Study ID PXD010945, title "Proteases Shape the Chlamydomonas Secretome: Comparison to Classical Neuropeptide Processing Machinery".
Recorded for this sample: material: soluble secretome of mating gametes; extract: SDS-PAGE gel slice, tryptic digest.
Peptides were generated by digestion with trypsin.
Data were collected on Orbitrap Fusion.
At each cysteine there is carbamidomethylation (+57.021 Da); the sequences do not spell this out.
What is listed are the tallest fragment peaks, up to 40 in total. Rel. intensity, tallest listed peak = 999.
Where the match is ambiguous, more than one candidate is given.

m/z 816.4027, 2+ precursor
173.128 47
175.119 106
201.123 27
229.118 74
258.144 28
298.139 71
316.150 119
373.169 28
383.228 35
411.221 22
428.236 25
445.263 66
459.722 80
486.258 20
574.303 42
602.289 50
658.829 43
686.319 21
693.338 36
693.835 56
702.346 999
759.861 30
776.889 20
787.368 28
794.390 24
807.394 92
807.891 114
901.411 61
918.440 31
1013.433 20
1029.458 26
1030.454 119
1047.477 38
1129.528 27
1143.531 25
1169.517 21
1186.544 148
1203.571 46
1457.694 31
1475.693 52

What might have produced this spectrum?
- LDSIGVENTEENRR | 0.99

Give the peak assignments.
175.119: y1; 201.123: a2; 229.118: b2; 258.144: int SIG; 298.139: b3-H2O; 316.150: b3; 373.169: int DSIG; 411.221: b4-H2O; 428.236: y3-NH3; 445.263: y3; 459.722: y7++; 486.258: b5; 574.303: y4; 602.289: y10++; 658.829: y11++; 686.319: y5-NH3; 693.338: y12-H2O++; 693.835: y12-NH3++; 702.346: y12++; 759.861: y13++; 787.368: y6-NH3; 807.394: parent-H2O++; 807.891: parent-NH3++; 901.411: y7-NH3; 918.440: y7; 1030.454: y8-NH3; 1047.477: y8; 1129.528: y9-NH3; 1186.544: y10-NH3; 1203.571: y10; 1457.694: b13